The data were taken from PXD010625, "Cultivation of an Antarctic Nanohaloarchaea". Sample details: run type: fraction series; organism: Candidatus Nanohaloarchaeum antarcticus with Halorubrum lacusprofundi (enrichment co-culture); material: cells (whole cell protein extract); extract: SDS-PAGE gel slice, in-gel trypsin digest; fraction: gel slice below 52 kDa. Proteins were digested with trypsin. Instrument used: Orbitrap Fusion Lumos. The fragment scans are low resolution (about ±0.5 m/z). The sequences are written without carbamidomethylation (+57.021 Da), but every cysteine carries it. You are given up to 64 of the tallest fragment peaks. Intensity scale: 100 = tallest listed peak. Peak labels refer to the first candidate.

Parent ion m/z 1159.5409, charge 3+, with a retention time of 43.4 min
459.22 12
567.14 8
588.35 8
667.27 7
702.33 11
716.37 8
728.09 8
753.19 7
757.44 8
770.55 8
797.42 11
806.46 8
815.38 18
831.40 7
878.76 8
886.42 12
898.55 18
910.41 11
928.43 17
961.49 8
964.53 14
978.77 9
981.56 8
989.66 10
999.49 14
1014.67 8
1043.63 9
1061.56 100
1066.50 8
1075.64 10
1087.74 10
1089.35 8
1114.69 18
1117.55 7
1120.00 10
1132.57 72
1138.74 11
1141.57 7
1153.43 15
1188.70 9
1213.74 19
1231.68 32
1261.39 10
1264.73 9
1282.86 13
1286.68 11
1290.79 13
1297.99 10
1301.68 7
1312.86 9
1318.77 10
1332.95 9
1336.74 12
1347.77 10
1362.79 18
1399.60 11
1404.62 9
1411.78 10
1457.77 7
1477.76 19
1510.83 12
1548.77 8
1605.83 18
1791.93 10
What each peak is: 459.22 y(4); 806.46 y(7) +MTD; 964.53 y(9) +SA; 1061.56 y(10) +P; 1132.57 y(11) +A; 567.14 y(11)²⁺; 1231.68 y(12) +V; 1362.79 y(13) +M; 1477.76 y(14) +D; 1548.77 y(15) +A; 1605.83 y(16) +G; 1791.93 y(18) +DA; 1089.35 y(22)²⁺; 702.33 b(6); 815.38 b(7) +L; 928.43 b(8) +L; 999.49 b(9) +A; 1399.60 b(13); 797.42 b(7)-H2O; 910.41 b(8)-H2O; 981.56 b(9)-H2O
Proposed sequence: NDETLELLAETAVSQADAGADMVAPSAMTDGQVR (99%)
Modified residues: none
Elemental formula: C142H234N40O57S2
Share of listed intensity explained: 50%
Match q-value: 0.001